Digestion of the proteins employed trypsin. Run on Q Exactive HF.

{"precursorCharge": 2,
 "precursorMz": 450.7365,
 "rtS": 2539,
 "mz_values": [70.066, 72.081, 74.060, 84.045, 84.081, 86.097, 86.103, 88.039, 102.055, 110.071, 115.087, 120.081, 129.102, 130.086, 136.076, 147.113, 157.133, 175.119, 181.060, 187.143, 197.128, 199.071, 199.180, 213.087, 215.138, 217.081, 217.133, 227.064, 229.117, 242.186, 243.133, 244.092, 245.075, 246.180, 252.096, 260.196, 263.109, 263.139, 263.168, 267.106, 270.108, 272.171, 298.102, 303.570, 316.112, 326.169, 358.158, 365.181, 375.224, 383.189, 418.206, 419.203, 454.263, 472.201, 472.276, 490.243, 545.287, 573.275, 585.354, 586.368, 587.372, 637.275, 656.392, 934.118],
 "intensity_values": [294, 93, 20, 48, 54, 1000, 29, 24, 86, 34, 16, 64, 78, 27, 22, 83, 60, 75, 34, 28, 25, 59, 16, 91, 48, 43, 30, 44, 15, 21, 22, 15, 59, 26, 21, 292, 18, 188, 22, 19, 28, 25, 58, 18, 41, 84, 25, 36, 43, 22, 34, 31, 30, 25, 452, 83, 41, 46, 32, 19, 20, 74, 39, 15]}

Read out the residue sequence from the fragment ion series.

The neutral mass calculated from the precursor m/z 450.7365 and charge 2+ is 899.458 Da.

y ions read from the C-terminal end; the starting point is water plus a proton (19.018):
y1 147.113: +128.095 = K
y2 260.196: +113.083 = L/I
y3 375.224: +115.028 = D
y4 472.276: +97.052 = P
y5 585.354: +113.078 = L/I
y6 656.392: +71.038 = A
Mass difference, last y ion to MH+: 244.07 = possibly D + E, or M(+15.99) + P

The b ions, taken from the N-terminus, build up from a proton (1.007):
b2 245.075: +244.068 = possibly D + E
b3 316.112: +71.037 = A

Putting the steps together: {244.068}ALPDLK. This is not a full sequence. L is written for L/I.

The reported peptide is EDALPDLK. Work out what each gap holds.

244.068 Da is ED, whose residues add up to 244.070.
Its calculated mass is 899.460 Da, and the precursor gives 899.458.

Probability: 0.99
Fragment annotation: Imm-P = 70.066 | Imm-E-H2O = 84.045 | Imm-K-NH3 = 84.081 | Imm-L/I = 86.097 | Imm-D = 88.039 | a1 = 102.055 | y1-H2O = 129.102 | y1-NH3 = 130.086 | y1 = 147.113 | int(PD) = 213.087 | a2 = 217.081 | b2-H2O = 227.064 | int(DL) = 229.117 | y2-H2O = 242.186 | b2 = 245.075 | y2 = 260.196 | b3-H2O = 298.102 | b3 = 316.112 | int(LPD) = 326.169 | y3 = 375.224 | y4-H2O = 454.263 | y4 = 472.276 | y5 = 585.354 | y6 = 656.392